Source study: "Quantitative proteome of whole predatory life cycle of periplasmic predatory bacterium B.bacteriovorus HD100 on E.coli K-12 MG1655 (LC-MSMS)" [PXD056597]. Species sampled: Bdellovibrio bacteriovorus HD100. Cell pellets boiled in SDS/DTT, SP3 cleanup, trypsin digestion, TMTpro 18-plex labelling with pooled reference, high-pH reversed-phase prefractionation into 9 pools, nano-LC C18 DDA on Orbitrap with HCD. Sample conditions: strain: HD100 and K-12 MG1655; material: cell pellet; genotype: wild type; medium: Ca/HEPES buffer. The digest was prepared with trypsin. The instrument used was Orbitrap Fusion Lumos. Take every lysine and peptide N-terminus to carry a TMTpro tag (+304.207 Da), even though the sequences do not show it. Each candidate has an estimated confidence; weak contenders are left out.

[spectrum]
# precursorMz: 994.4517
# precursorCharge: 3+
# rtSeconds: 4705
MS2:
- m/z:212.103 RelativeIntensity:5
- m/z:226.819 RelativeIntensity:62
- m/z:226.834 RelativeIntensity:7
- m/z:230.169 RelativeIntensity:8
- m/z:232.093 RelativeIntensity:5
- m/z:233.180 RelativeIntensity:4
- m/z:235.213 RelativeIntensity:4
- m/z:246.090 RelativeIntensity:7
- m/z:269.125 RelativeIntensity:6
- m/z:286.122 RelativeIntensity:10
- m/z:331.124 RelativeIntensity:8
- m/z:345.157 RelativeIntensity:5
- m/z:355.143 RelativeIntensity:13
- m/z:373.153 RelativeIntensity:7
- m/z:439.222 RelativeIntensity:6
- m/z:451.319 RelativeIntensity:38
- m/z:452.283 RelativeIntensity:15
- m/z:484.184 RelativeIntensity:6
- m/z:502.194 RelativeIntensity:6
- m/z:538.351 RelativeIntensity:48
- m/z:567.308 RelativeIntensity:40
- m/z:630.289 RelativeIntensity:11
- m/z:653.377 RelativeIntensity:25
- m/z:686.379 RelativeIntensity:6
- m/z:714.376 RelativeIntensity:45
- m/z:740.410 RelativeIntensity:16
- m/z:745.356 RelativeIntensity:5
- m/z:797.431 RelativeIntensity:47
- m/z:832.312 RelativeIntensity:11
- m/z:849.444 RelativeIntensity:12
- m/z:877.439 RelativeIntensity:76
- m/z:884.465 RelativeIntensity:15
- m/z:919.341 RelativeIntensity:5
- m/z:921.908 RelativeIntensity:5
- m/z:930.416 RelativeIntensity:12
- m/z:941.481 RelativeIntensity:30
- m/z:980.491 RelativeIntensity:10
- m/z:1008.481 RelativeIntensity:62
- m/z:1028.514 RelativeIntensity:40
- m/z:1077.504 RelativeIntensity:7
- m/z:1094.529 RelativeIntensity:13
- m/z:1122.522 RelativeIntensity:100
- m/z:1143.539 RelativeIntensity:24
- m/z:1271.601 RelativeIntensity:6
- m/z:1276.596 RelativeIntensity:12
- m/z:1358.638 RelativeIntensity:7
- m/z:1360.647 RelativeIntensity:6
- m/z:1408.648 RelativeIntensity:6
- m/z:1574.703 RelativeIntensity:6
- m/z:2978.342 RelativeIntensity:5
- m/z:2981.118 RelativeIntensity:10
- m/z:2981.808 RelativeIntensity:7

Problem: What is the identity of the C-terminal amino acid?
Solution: K (lysine).

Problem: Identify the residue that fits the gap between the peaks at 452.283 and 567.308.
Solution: The spacing of 115.025 matches aspartate (D), whose residue mass is 115.027.

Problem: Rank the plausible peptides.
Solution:
#1 FDFYMNPGMSESQDSGSGSDSK [very high]

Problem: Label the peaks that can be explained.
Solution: y1 = 451.32 | y2 = 538.35 | y3 = 653.38 | y4 = 740.41 | y5 = 797.43 | y6 = 884.47 | y7 = 941.48 | y8 = 1028.51 | y9 = 1143.54 | y10 = 1271.60 | y11 = 1358.64 | y13 = 1574.70 | y16^2 = 930.42 | b1 = 452.28 | b2 = 567.31 | b3 = 714.38 | b4 = 877.44 | b5 = 1008.48 | b6 = 1122.52 | b8 = 1276.60 | y16-17^2 = 921.91 | a3 = 686.38 | a4 = 849.44 | a5 = 980.49 | a6 = 1094.53 | int(NP) = 212.10 | int(SGS) = 232.09 | int(MN) = 246.09 | int(NPG) = 269.13 | int(PGM) = 286.12 | int(SQD) = 331.12 | int(PGMS) = 373.15 | int(PGMSE) = 502.19

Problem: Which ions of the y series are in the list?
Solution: y1, y2, y3, y4, y5, y6, y7, y8, y9, y10, y11, y13 and y16.

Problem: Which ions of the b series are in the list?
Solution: b1, b2, b3, b4, b5, b6 and b8.

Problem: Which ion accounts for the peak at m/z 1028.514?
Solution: mz=1028.514; ion=y8; description=the last 8 residues (SGSGSDSK), charge 1+